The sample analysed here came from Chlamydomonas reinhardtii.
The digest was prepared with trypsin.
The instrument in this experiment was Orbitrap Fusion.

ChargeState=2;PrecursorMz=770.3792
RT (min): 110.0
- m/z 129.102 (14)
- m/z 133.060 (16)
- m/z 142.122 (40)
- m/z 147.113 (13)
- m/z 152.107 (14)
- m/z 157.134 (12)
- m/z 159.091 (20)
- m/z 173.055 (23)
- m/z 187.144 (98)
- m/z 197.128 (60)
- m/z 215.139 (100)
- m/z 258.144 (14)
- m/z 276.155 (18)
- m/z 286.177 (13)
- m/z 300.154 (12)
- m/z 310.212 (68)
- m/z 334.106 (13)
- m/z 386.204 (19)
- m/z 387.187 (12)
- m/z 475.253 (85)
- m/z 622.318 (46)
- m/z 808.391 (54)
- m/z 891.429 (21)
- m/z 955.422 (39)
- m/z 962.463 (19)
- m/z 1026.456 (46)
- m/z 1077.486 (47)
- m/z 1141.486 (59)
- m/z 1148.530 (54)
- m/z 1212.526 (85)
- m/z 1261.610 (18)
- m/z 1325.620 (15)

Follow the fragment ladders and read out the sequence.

Precursor neutral mass is 1538.744 Da (m/z 770.3792, charge state 2+).

y series, read from the C-terminus, starting from water plus a proton (19.018):
y1 147.113: +128.095 = K
y2 276.155: +129.042 = E
y4 475.253: +199.098 = a mass that would fit A + Q
y5 622.318: +147.065 = F
y6 808.391: +186.073 = W
y7 955.422: +147.031 = M(+15.99)
y8 1026.456: +71.034 = A
y9 1141.486: +115.030 = D
y10 1212.526: +71.040 = A
y11 1325.620: +113.094 = L/I
Remaining mass between the last y ion and MH+: 214.13 = a mass that would fit L/I + T

What the steps support is [214.13]LADAM[+15.9949]WF[199.098]EK; they leave the rest open. L is written for L/I.

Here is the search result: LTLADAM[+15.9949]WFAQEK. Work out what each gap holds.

LT weighs 214.132, for the gap of 214.13.
AQ weighs 199.096, for the gap of 199.098.
Its calculated mass is 1538.744 Da, and the precursor gives 1538.744.

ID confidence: very high, 99%
Fragment annotation: y1 at 147.11 | y2 at 276.16 | y4 at 475.25 | y5 at 622.32 | y6 at 808.39 | y7 at 955.42 | y8 at 1026.46 | y9 at 1141.49 | y10 at 1212.53 | y11 at 1325.62 | b2 at 215.14 | y1-H2O at 129.10 | y2-H2O at 258.14 | y3-H2O at 386.20 | y3-NH3 at 387.19 | y7-CH4SO at 891.43 | y10-CH4SO at 1148.53 | y11-CH4SO at 1261.61 | b2-H2O at 197.13 | b3-H2O at 310.21 | a2 at 187.14 | int. TLA at 286.18 | int. LAD at 300.15 | int. DAM[+15.9949] at 334.11 | imm(W) at 159.09